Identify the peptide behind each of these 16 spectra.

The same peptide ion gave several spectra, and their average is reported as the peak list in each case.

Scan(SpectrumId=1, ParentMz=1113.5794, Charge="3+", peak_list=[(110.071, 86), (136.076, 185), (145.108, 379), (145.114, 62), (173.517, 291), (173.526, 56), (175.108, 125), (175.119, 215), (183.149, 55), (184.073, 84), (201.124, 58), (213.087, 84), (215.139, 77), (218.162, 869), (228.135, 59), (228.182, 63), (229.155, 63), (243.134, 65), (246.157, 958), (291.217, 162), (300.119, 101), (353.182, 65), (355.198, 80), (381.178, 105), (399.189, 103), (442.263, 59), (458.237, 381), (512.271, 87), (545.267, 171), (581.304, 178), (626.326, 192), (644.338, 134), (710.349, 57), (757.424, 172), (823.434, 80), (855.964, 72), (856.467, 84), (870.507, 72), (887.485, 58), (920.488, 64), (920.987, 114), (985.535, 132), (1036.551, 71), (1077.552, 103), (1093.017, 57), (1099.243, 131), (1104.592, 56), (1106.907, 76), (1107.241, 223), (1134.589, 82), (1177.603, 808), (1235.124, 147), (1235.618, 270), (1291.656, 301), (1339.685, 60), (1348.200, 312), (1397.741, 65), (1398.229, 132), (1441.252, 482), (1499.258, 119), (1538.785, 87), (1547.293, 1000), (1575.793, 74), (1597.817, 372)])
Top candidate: [iTRAQ4plex]-TPDSVIIDSLGQEERYELLNVLEFTSAR (99%)
Explained peaks: 175.119 -> y1; 581.304 -> y5; 710.349 -> y6; 823.434 -> y7; 1036.551 -> y9; 855.964 -> y14²⁺; 920.488 -> y15²⁺; 1077.552 -> y18²⁺; 1177.603 -> y20²⁺; 1235.124 -> y21²⁺; 1291.656 -> y22²⁺; 1348.200 -> y23²⁺; 1397.741 -> y24²⁺; 1441.252 -> y25²⁺; 246.157 -> b1; 458.237 -> b3; 545.267 -> b4; 644.338 -> b5; 757.424 -> b6; 870.507 -> b7; 985.535 -> b8; 1547.293 -> b26²⁺; 1339.685 -> y23-NH3²⁺; 626.326 -> b5-H2O; 1538.785 -> b26-NH3²⁺; 218.162 -> a1; 201.124 -> internal SL; 213.087 -> internal PD; 215.139 -> internal EL-CO; 228.135 -> internal LN; 243.134 -> internal EL; 300.119 -> internal PDS; 399.189 -> internal PDSV; 512.271 -> internal PDSVI; 136.076 -> Y immonium; 145.108 -> whole tag; 856.467 -> y14²⁺ isotope; 920.987 -> y15²⁺ isotope; 1235.618 -> y21²⁺ isotope; 1398.229 -> y24²⁺ isotope

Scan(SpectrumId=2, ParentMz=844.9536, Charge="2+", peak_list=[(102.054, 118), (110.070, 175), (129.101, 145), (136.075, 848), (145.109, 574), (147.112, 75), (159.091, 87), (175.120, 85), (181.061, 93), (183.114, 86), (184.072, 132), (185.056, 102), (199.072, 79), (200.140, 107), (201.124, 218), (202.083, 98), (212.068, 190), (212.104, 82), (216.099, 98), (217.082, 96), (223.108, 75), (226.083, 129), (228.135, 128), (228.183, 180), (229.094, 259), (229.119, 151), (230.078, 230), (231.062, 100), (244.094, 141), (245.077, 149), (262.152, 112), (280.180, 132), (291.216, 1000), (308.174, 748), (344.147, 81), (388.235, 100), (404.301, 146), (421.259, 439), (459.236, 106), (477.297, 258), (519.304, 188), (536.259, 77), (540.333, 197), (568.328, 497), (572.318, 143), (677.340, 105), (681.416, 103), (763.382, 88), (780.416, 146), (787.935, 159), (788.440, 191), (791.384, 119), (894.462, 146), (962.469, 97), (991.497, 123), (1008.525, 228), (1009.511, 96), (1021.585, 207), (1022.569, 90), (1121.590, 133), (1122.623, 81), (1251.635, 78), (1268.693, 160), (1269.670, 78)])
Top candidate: [iTRAQ4plex]-YIFLNNFNNNK[iTRAQ4plex] (99%)
Explained peaks: 291.216 -> y1; 519.304 -> y3; 780.416 -> y5; 894.462 -> y6; 1121.590 -> y8; 308.174 -> b1; 421.259 -> b2; 568.328 -> b3; 681.416 -> b4; 388.235 -> y2-NH3; 763.382 -> y5-NH3; 1251.635 -> y9-NH3; 280.180 -> a1; 540.333 -> a3; 200.140 -> internal LN-CO; 228.135 -> internal LN; 229.094 -> internal NN; 136.075 -> Y immonium; 145.109 -> whole tag

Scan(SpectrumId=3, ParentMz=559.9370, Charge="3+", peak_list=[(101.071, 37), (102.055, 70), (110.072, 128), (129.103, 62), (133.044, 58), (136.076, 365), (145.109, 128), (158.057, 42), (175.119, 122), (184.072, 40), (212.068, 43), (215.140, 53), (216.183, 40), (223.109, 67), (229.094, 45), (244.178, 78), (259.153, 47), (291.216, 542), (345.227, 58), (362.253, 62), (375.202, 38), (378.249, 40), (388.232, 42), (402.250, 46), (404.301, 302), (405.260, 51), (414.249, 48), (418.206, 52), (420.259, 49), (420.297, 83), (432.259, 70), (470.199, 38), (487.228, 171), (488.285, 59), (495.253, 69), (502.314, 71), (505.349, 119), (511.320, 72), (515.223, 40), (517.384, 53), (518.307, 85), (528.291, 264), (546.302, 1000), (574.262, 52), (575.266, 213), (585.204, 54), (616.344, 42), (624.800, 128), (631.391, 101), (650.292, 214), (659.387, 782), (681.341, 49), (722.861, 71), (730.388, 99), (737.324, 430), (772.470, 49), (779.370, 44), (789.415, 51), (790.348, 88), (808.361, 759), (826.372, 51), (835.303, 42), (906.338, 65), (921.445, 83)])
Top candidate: [iTRAQ4plex]-VTSNLLASYS[Phospho]NER (99%)
Explained peaks: 175.119 -> y1; 418.206 -> y3; 585.204 -> y4; 835.303 -> y6; 906.338 -> y7; 244.178 -> b1; 345.227 -> b2; 432.259 -> b3; 546.302 -> b4; 659.387 -> b5; 772.470 -> b6; 487.228 -> y4-H3PO4; 650.292 -> y5-H3PO4; 737.324 -> y6-H3PO4; 808.361 -> y7-H3PO4; 921.445 -> y8-H3PO4; 414.249 -> b3-H2O; 528.291 -> b4-H2O; 216.183 -> a1; 518.307 -> a4; 631.391 -> a5; 102.055 -> E immonium; 136.076 -> Y immonium; 145.109 -> whole tag

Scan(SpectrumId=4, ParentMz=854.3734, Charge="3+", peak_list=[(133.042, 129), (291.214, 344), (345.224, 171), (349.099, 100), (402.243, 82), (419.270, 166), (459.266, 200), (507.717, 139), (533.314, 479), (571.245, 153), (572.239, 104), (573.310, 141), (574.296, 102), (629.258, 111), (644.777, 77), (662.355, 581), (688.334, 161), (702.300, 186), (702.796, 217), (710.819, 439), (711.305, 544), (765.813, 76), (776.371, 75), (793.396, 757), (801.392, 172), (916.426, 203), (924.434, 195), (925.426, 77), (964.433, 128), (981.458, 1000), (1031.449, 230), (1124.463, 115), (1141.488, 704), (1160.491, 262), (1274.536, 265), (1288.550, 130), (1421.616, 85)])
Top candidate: [iTRAQ4plex]-TVNNNNNDENFC[Carbamidomethyl]GMMENQK[iTRAQ4plex] (99%)
Explained peaks: 291.214 -> y1; 419.270 -> y2; 533.314 -> y3; 662.355 -> y4; 793.396 -> y5; 924.434 -> y6; 981.458 -> y7; 1141.488 -> y8; 571.245 -> y8²⁺; 1288.550 -> y9; 644.777 -> y9²⁺; 345.224 -> b2; 459.266 -> b3; 573.310 -> b4; 801.392 -> b6; 402.243 -> y2-NH3; 776.371 -> y5-NH3; 964.433 -> y7-NH3; 1124.463 -> y8-NH3; 349.099 -> internal C[Carbamidomethyl]GM; 133.042 -> C(cam) immonium; 925.426 -> y6 isotope

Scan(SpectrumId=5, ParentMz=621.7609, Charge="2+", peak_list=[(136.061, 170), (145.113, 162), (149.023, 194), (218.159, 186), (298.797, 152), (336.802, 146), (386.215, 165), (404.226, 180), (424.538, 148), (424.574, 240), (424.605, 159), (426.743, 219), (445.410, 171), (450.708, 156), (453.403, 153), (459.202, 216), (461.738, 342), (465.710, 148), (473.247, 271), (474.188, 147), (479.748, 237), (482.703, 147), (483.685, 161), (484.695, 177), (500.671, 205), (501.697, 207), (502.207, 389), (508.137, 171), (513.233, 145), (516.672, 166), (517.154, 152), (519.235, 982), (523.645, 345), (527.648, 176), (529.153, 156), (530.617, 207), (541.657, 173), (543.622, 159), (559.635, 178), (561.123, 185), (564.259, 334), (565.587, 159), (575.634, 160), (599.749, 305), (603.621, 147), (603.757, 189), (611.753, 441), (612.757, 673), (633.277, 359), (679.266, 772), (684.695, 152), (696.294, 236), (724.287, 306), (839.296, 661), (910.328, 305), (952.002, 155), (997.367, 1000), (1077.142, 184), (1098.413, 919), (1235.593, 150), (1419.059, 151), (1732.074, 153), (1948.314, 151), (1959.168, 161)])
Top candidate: [iTRAQ4plex]-TSAC[Carbamidomethyl]C[Carbamidomethyl]PSC[Carbamidomethyl]R (99%)
Explained peaks: 519.235 -> y4; 679.266 -> y5; 839.296 -> y6; 910.328 -> y7; 997.367 -> y8; 404.226 -> b3; 564.259 -> b4; 724.287 -> b5; 502.207 -> y4-NH3; 386.215 -> b3-H2O; 218.159 -> a1; 696.294 -> a5; 612.757 -> p-H2O²⁺; 145.113 -> whole tag

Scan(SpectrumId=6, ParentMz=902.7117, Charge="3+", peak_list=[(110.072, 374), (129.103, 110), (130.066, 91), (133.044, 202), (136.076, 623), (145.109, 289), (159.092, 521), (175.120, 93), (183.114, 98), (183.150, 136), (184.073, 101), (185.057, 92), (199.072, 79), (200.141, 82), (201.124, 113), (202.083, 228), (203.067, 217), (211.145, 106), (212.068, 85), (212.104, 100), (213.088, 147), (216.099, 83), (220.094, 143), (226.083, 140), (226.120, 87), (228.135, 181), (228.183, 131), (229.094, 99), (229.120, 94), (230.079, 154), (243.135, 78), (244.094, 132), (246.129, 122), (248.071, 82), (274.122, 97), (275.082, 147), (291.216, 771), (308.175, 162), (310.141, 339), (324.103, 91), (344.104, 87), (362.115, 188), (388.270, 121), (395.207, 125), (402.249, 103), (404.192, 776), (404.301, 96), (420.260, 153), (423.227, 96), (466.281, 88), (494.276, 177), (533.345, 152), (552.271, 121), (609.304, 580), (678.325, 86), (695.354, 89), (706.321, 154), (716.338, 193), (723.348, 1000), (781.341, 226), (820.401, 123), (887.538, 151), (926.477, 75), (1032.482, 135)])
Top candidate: [iTRAQ4plex]-YSVDNPPDIENDWYC[Carbamidomethyl]NSC[Carbamidomethyl]LNS (90%)
Explained peaks: 220.094 -> y2; 308.175 -> b1; 395.207 -> b2; 494.276 -> b3; 609.304 -> b4; 723.348 -> b5; 820.401 -> b6; 1032.482 -> b8; 202.083 -> y2-H2O; 203.067 -> y2-NH3; 706.321 -> b5-NH3; 466.281 -> a3; 695.354 -> a5; 310.141 -> internal PPD; 344.104 -> internal C[Carbamidomethyl]NS-H2O; 362.115 -> internal C[Carbamidomethyl]NS; 423.227 -> internal PPDI; 552.271 -> internal PPDIE; 133.044 -> C(cam) immonium; 136.076 -> Y immonium; 159.092 -> W immonium; 145.109 -> whole tag

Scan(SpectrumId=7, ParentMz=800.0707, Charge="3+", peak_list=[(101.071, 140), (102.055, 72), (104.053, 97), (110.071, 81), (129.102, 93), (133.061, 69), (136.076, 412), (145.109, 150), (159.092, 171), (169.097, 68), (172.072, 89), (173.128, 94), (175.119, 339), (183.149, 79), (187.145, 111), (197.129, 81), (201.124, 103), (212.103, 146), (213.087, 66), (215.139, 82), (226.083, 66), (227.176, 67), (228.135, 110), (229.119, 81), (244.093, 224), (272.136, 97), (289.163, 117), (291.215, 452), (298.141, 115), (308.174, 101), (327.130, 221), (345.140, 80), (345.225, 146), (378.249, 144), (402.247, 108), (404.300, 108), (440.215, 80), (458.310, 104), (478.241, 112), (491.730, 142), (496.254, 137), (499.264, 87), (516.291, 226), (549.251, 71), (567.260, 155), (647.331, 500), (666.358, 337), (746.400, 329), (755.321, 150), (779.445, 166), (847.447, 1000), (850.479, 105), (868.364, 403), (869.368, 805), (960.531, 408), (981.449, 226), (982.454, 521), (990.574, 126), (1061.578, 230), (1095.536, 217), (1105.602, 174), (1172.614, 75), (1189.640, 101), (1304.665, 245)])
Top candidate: [iTRAQ4plex]-YNGSMGNLIDQTITVMNLNR (99%)
Explained peaks: 175.119 -> y1; 289.163 -> y2; 402.247 -> y3; 516.291 -> y4; 647.331 -> y5; 746.400 -> y6; 847.447 -> y7; 960.531 -> y8; 1061.578 -> y9; 1189.640 -> y10; 1304.665 -> y11; 308.174 -> b1; 272.136 -> y2-NH3; 499.264 -> y4-NH3; 1172.614 -> y10-NH3; 172.072 -> internal NG; 173.128 -> internal TV-CO; 187.145 -> internal TI-CO; 197.129 -> internal TI-H2O; 201.124 -> internal TV; 215.139 -> internal TI; 227.176 -> internal LI; 228.135 -> internal NL; 229.119 -> internal ID; 244.093 -> internal DQ; 327.130 -> internal DQT-H2O; 345.140 -> internal DQT; 101.071 -> Q immonium; 104.053 -> M immonium; 136.076 -> Y immonium; 145.109 -> whole tag

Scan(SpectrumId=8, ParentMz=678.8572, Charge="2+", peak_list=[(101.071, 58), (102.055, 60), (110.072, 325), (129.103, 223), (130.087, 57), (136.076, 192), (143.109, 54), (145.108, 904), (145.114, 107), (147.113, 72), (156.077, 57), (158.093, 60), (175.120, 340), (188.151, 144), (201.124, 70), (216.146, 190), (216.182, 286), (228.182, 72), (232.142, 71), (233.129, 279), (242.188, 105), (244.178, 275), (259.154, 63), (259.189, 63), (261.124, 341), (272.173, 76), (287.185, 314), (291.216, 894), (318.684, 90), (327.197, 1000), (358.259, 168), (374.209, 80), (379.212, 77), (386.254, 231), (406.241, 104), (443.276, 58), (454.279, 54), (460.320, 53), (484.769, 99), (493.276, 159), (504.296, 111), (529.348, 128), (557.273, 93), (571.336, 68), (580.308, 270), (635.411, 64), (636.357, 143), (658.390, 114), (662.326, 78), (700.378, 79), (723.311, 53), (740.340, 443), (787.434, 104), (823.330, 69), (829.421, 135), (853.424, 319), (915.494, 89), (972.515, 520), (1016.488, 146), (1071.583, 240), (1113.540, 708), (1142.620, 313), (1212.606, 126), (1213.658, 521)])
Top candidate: [iTRAQ4plex]-VPYIC[Carbamidomethyl]SSDK[iTRAQ4plex] (99%)
Explained peaks: 291.216 -> y1; 406.241 -> y2; 493.276 -> y3; 580.308 -> y4; 740.340 -> y5; 853.424 -> y6; 1016.488 -> y7; 1113.540 -> y8; 557.273 -> y8²⁺; 244.178 -> b1; 504.296 -> b3; 723.311 -> y5-NH3; 216.182 -> a1; 374.209 -> internal PYI; 136.076 -> Y immonium; 145.108 -> whole tag

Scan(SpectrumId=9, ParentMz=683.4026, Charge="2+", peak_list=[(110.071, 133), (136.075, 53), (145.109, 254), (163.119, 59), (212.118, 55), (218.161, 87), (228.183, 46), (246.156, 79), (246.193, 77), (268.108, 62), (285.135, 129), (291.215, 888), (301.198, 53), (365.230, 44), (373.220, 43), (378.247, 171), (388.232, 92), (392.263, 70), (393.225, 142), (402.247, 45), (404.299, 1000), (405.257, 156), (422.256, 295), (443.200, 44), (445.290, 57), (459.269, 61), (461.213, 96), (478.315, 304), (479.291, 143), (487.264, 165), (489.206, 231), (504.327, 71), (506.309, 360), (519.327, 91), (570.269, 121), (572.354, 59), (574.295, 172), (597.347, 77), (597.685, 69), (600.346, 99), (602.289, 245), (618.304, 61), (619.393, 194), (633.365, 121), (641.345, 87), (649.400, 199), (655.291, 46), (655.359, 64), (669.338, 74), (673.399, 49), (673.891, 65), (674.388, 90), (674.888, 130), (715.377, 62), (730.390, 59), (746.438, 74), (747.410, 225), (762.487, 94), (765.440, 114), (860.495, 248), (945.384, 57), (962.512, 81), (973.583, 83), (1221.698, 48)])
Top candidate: [iTRAQ4plex]-TFIINNDIK[iTRAQ4plex] (99%)
Explained peaks: 291.215 -> y1; 404.299 -> y2; 519.327 -> y3; 633.365 -> y4; 747.410 -> y5; 860.495 -> y6; 973.583 -> y7; 246.156 -> b1; 393.225 -> b2; 506.309 -> b3; 619.393 -> b4; 962.512 -> b7; 730.390 -> y5-NH3; 218.161 -> a1; 365.230 -> a2; 478.315 -> a3; 674.888 -> p-NH3²⁺; 145.109 -> whole tag

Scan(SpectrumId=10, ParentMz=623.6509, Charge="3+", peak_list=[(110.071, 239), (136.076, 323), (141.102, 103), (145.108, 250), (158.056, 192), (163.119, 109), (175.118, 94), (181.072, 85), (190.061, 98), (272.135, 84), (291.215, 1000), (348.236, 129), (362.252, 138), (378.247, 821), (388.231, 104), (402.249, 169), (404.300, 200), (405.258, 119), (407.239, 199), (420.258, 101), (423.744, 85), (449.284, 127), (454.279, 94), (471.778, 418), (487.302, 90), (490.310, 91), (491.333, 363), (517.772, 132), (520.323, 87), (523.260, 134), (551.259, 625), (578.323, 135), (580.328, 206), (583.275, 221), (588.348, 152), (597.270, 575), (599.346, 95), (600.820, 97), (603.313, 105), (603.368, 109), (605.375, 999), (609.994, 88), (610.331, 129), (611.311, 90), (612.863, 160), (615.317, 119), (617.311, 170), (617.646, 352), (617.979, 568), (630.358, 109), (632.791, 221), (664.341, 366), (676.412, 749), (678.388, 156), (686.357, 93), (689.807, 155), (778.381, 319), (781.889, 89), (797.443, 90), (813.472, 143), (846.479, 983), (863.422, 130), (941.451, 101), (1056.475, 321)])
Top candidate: [iTRAQ4plex]-YNELNYDHANLSK[iTRAQ4plex] (99%)
Explained peaks: 291.215 -> y1; 378.247 -> y2; 491.333 -> y3; 605.375 -> y4; 676.412 -> y5; 813.472 -> y6; 407.239 -> y6²⁺; 551.259 -> b3; 664.341 -> b4; 778.381 -> b5; 941.451 -> b6; 1056.475 -> b7; 597.270 -> b8²⁺; 632.791 -> b9²⁺; 689.807 -> b10²⁺; 588.348 -> y4-NH3; 523.260 -> a3; 617.646 -> p-H2O³⁺; 617.979 -> p-NH3³⁺; 110.071 -> H immonium; 136.076 -> Y immonium; 145.108 -> whole tag

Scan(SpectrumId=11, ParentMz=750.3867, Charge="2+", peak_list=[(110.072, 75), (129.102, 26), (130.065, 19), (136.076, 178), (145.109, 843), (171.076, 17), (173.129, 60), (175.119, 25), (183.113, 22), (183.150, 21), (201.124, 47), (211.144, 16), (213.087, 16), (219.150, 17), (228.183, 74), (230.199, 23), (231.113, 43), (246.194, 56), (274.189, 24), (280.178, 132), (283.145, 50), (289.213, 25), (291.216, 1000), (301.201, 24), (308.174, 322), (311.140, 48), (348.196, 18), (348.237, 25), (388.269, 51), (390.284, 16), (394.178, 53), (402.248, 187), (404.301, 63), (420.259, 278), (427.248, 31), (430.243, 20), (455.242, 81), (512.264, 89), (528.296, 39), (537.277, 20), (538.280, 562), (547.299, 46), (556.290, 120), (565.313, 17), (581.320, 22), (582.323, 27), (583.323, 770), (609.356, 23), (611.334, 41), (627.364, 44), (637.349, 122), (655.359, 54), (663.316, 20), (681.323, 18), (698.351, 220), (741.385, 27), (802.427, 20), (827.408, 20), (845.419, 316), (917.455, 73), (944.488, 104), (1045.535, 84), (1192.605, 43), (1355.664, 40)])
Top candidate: [iTRAQ4plex]-YFTVFDYEK[iTRAQ4plex] (99%)
Explained peaks: 291.216 -> y1; 420.259 -> y2; 583.323 -> y3; 698.351 -> y4; 845.419 -> y5; 944.488 -> y6; 1045.535 -> y7; 1192.605 -> y8; 308.174 -> b1; 455.242 -> b2; 556.290 -> b3; 655.359 -> b4; 802.427 -> b5; 917.455 -> b6; 274.189 -> y1-NH3; 402.248 -> y2-H2O; 565.313 -> y3-H2O; 681.323 -> y4-NH3; 827.408 -> y5-H2O; 538.280 -> b3-H2O; 637.349 -> b4-H2O; 280.178 -> a1; 427.248 -> a2; 528.296 -> a3; 627.364 -> a4; 741.385 -> p-H2O²⁺; 173.129 -> internal TV-CO; 183.113 -> internal TV-H2O; 201.124 -> internal TV; 348.196 -> internal FTV; 136.076 -> Y immonium; 145.109 -> whole tag

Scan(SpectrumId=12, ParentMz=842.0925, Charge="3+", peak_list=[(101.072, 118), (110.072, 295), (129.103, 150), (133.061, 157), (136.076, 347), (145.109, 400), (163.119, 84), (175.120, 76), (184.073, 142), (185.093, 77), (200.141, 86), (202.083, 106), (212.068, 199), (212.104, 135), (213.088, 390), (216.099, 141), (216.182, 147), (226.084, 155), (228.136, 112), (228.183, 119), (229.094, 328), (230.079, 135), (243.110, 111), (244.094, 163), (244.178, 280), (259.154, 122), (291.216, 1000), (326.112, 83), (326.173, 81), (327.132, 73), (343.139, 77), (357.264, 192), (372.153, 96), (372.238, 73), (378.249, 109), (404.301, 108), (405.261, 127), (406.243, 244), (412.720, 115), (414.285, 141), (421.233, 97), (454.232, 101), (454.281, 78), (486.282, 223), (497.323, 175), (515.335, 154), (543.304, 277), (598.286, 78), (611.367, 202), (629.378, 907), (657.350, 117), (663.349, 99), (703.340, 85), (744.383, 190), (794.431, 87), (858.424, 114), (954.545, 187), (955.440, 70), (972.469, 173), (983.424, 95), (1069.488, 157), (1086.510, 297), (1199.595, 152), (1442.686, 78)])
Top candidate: [iTRAQ4plex]-VIGTNPDIQNEINNNSNHDK[iTRAQ4plex] (99%)
Explained peaks: 291.216 -> y1; 406.243 -> y2; 543.304 -> y3; 657.350 -> y4; 744.383 -> y5; 858.424 -> y6; 972.469 -> y7; 1086.510 -> y8; 1199.595 -> y9; 1442.686 -> y11; 244.178 -> b1; 357.264 -> b2; 414.285 -> b3; 515.335 -> b4; 629.378 -> b5; 954.545 -> b8; 955.440 -> y7-NH3; 1069.488 -> y8-NH3; 497.323 -> b4-H2O; 611.367 -> b5-H2O; 216.182 -> a1; 184.073 -> internal NS-H2O; 185.093 -> internal PD-CO; 200.141 -> internal IN-CO; 202.083 -> internal NS; 212.104 -> internal NP; 213.088 -> internal PD; 216.099 -> internal TN; 226.084 -> internal NE-H2O; 228.136 -> internal IN; 229.094 -> internal NN; 243.110 -> internal QN; 244.094 -> internal NE; 326.173 -> internal PDI; 327.132 -> internal NPD; 343.139 -> internal NNN; 372.153 -> internal QNE; 454.232 -> internal PDIQ; 101.072 -> Q immonium; 110.072 -> H immonium; 145.109 -> whole tag

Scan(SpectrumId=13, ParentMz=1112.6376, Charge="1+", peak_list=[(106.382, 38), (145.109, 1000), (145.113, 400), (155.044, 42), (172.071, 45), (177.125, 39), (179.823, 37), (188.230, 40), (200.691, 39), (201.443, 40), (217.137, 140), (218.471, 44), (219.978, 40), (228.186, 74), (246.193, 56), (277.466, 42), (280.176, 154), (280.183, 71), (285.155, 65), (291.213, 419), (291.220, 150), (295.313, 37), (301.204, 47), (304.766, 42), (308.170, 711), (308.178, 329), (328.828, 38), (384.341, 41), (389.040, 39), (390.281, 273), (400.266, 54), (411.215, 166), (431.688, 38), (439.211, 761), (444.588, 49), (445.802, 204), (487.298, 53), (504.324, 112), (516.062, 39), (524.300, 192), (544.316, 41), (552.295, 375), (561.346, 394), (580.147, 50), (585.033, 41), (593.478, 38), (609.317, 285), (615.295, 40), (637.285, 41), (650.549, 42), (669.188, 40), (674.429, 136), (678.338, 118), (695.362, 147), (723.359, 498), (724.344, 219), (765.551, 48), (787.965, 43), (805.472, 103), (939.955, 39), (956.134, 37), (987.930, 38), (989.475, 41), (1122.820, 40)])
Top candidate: [iTRAQ4plex]-YMIGNVK[iTRAQ4plex] (99%)
Explained peaks: 291.213 -> y1; 390.281 -> y2; 504.324 -> y3; 561.346 -> y4; 674.429 -> y5; 805.472 -> y6; 308.170 -> b1; 439.211 -> b2; 552.295 -> b3; 609.317 -> b4; 723.359 -> b5; 544.316 -> y4-NH3; 280.176 -> a1; 411.215 -> a2; 524.300 -> a3; 695.362 -> a5; 172.071 -> internal GN; 285.155 -> internal IGN; 145.109 -> whole tag

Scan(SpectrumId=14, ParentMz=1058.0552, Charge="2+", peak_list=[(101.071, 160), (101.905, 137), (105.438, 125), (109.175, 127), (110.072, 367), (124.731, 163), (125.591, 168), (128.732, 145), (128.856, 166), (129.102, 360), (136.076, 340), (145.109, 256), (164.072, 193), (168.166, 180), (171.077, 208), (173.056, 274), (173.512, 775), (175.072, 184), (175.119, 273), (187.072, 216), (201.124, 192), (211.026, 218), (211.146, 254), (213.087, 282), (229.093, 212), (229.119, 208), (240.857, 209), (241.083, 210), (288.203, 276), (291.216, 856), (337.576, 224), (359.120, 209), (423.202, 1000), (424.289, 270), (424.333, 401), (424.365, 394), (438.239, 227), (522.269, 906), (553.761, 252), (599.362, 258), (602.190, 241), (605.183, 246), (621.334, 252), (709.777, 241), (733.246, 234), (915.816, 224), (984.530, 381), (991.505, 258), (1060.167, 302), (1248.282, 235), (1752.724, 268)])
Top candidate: [iTRAQ4plex]-YDVVFSYLPLAHVYER (90%)
Explained peaks: 175.119 -> y1; 984.530 -> y8; 423.202 -> b2; 522.269 -> b3; 621.334 -> b4; 110.072 -> H immonium; 136.076 -> Y immonium; 145.109 -> whole tag

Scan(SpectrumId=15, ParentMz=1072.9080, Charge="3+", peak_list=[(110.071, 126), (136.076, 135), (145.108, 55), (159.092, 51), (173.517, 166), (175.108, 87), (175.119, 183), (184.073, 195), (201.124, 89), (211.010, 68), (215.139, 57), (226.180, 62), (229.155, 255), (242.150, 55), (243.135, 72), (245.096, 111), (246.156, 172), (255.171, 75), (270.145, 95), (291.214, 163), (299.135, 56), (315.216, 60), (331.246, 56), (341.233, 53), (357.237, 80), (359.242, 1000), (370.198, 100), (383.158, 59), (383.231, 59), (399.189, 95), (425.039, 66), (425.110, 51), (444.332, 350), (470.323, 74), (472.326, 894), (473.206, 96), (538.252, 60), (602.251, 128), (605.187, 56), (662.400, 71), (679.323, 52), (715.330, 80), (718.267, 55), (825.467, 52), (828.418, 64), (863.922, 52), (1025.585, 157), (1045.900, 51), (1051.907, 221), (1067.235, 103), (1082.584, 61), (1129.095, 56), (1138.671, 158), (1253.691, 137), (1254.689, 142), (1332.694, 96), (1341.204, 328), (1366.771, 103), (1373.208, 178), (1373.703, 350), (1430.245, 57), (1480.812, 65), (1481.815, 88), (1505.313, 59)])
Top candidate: [iTRAQ4plex]-TLIPM[Oxidation]LDELLNEGHNIDISLYNFIIR (90%)
Explained peaks: 175.119 -> y1; 662.400 -> y5; 825.467 -> y6; 1025.585 -> y8; 1138.671 -> y9; 1253.691 -> y10; 1366.771 -> y11; 1480.812 -> y12; 1373.208 -> y23²⁺; 246.156 -> b1; 359.242 -> b2; 472.326 -> b3; 1341.204 -> y23-CH4SO²⁺; 341.233 -> b2-H2O; 331.246 -> a2; 444.332 -> a3; 1067.235 -> p-NH3³⁺; 201.124 -> internal IS; 215.139 -> internal EL-CO; 243.135 -> internal EL; 245.096 -> internal PM[Oxidation]; 473.206 -> internal PM[Oxidation]LD; 602.251 -> internal PM[Oxidation]LDE; 715.330 -> internal PM[Oxidation]LDEL; 110.071 -> H immonium; 136.076 -> Y immonium; 145.108 -> whole tag; 1254.689 -> y10 isotope; 1373.703 -> y23²⁺ isotope; 1481.815 -> y12 isotope

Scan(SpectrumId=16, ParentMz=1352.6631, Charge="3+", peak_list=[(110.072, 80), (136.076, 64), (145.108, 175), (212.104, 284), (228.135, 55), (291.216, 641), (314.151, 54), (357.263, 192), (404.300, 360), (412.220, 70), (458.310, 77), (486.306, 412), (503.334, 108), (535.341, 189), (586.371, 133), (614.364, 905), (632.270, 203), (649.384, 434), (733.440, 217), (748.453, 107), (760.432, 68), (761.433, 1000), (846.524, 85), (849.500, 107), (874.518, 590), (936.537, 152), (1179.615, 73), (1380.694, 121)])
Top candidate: [iTRAQ4plex]-VIEQFLPFSANDPNVTSENDNTVSNNESTVNMLK[iTRAQ4plex] (90%)
Explained peaks: 291.216 -> y1; 404.300 -> y2; 535.341 -> y3; 649.384 -> y4; 748.453 -> y5; 849.500 -> y6; 936.537 -> y7; 1179.615 -> y9; 1380.694 -> y11; 357.263 -> b2; 486.306 -> b3; 614.364 -> b4; 761.433 -> b5; 874.518 -> b6; 458.310 -> a3; 586.371 -> a4; 733.440 -> a5; 846.524 -> a6; 212.104 -> internal PN; 412.220 -> internal PNVT; 632.270 -> internal PFSAND; 145.108 -> whole tag

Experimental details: The sample originates from Plasmodium falciparum. Peptides were fragmented with HCD.